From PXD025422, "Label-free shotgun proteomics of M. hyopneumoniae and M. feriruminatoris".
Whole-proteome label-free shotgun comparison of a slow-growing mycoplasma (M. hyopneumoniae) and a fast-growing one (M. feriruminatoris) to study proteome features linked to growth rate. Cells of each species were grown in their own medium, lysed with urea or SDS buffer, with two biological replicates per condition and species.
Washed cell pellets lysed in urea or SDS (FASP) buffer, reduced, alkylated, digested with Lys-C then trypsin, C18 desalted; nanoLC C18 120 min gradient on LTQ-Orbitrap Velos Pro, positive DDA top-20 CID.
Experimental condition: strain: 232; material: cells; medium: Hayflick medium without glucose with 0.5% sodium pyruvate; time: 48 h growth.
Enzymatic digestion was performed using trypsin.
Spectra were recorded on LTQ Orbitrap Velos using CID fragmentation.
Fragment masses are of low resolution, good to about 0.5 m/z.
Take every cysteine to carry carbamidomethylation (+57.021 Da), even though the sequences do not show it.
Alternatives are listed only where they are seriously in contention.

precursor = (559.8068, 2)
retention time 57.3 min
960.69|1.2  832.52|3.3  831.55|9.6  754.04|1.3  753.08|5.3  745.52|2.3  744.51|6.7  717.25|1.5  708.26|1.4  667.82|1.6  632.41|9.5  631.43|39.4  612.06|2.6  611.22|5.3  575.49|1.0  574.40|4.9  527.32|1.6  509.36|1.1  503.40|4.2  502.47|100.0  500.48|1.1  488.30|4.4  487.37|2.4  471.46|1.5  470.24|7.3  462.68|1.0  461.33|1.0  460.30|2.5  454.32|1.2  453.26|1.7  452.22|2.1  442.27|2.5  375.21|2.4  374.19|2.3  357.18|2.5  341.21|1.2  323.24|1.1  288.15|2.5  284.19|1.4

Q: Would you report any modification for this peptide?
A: No, none to report.

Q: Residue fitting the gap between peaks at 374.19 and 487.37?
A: Between the peaks lies a gap of 113.18, matching leucine or isoleucine (L/I), for which the residue mass is 113.08.

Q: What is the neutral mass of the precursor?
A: Applying (m/z − 1.00728) × 2 yields 1117.599 Da.

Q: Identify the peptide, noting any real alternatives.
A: TGESIGSLNLK 99%

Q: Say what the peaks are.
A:
374.19: y3
487.37: y4
574.40: y5
631.43: y6
744.51: y7
831.55: y8
288.15: b3
375.21: b4
488.30: b5
357.18: b4-H2O
470.24: b5-H2O
460.30: a5
575.49: y5 isotope
832.52: y8 isotope

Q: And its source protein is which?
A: Heat-inducible transcription repressor HrcA (hrcA, Q602E0, Mesomycoplasma hyopneumoniae), residues 22 to 32.